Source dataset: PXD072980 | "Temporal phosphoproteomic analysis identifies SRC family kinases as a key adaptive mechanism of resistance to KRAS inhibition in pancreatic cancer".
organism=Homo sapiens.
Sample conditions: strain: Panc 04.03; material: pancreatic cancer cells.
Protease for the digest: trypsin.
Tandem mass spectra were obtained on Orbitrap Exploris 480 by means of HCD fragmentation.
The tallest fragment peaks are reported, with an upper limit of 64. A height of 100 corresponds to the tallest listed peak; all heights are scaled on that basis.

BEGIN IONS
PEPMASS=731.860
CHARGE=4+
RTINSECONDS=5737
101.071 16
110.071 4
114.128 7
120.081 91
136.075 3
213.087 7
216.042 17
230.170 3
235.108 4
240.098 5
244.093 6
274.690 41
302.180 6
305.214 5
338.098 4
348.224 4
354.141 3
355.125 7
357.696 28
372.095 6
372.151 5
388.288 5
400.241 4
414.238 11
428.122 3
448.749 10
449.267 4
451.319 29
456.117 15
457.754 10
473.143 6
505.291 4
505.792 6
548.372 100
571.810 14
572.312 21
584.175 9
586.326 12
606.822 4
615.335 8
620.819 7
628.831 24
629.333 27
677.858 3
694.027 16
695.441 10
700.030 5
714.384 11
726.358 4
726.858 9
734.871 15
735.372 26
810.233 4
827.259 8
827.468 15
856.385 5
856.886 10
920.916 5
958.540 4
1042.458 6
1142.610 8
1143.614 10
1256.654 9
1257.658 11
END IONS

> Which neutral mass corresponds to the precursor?
That works out to 2923.411 Da: (m/z − 1.00728) × 4.

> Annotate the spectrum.
y(1) = 451.32; y(2) = 548.37; y(2)^2+ = 274.69; y(3) = 695.44; y(3)^2+ = 348.22; b(2) = 449.27; b(3) = 586.33; b(4) = 714.38; b(4)^2+ = 357.70; b(5) = 827.47; b(5)^2+ = 414.24; b(6)^2+ = 457.75; b(8) = 1142.61; b(8)^2+ = 571.81; b(9) = 1256.65; b(9)^2+ = 628.83; b(11)^2+ = 734.87; b(12)^2+ = 856.39; b(6)-H2O^2+ = 448.75; b(7)-H2O^2+ = 505.29; b(11)-NH3^2+ = 726.36; int(PD) = 213.09; int(QD) = 244.09; int(Y(+79.97)Q) = 372.10; int(QQD) = 372.15; int(PDY(+79.97)) = 456.12; int(PDY(+79.97)Q) = 584.18; int(PDY(+79.97)QQD) = 827.26; imm(Q) = 101.07; imm(H) = 110.07; imm(F) = 120.08; imm(Y) = 136.08; imm(Y(ph)) = 216.04; whole tag = 305.21; b(9)^2+ M+1 = 629.33; b(11)^2+ M+1 = 735.37; b(12)^2+ M+1 = 856.89; b(8) M+1 = 1143.61; b(9) M+1 = 1257.66

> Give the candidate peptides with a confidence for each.
(+304.21)-GSHQISLDNPDY(+79.97)QQDFFPK(+304.21) - high

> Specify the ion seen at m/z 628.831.
Assignment for m/z 628.831: b(9)^2+, i.e. the first 9 residues (GSHQISLDN), charge 2+.

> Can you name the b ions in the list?
b2, b3, b4, b5, b6, b8, b9, b11 and b12.

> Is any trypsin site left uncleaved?
None were missed.

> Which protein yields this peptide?
Epidermal growth factor receptor (EGFR, P00533), residues 1161 to 1179.